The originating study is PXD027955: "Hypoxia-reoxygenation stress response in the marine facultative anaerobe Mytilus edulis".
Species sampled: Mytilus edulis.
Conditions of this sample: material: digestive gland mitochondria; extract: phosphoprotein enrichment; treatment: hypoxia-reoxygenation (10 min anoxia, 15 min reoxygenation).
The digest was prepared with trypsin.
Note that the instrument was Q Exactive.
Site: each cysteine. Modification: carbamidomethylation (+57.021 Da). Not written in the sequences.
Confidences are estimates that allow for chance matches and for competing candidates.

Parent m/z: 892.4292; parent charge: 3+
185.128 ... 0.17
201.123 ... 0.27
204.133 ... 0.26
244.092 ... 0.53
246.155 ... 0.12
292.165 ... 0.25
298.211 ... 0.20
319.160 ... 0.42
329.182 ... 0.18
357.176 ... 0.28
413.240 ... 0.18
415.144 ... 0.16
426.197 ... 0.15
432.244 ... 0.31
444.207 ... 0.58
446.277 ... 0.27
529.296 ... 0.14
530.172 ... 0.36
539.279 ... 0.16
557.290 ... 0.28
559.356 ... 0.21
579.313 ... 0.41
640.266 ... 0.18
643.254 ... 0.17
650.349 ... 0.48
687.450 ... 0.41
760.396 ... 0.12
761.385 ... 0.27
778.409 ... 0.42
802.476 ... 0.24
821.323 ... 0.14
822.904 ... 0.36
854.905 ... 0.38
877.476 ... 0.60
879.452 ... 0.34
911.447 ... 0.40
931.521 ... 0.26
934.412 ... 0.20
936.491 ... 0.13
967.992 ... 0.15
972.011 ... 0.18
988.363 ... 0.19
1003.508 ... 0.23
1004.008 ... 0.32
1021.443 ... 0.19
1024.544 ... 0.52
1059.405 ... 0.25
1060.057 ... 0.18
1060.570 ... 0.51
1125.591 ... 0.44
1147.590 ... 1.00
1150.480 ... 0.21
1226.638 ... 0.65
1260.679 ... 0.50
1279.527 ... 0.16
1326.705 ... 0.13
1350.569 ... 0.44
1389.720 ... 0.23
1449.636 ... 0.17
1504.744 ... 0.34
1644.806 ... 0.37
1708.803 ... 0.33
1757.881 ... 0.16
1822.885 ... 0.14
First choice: YKPDSDDLSEEAVTTFVQAFLDGK (99%)
Formula: C119H179N27O43; Precursor error: +0.3 ppm; Matched intensity: 40%; Bonds covered: 17 of 23; Organism: Mytilus edulis; Residues whose order the peaks leave open: Y1-K2, P3-D7, G23-K24
Fragment annotation: y2 +GK at 204.133, y3 +D at 319.160, y4 +L at 432.244, y5 +F at 579.313, y6 +A at 650.349, y7 +Q at 778.409, y8 +V at 877.476, y9 +F at 1024.544, y10 +T at 1125.591, y11 +T at 1226.638, b2 +YK at 292.165, b7 at 821.323, b8 +L at 934.412, b9 +S at 1021.443, b10 +E at 1150.480, b11 +E at 1279.527, b11^2 at 640.266, b12 +A at 1350.569, b13 +V at 1449.636, y7-H2O at 760.396, y7-NH3 at 761.385, internal-PDSD at 415.144, internal-PDSDD at 530.172, internal-PDSDDL at 643.254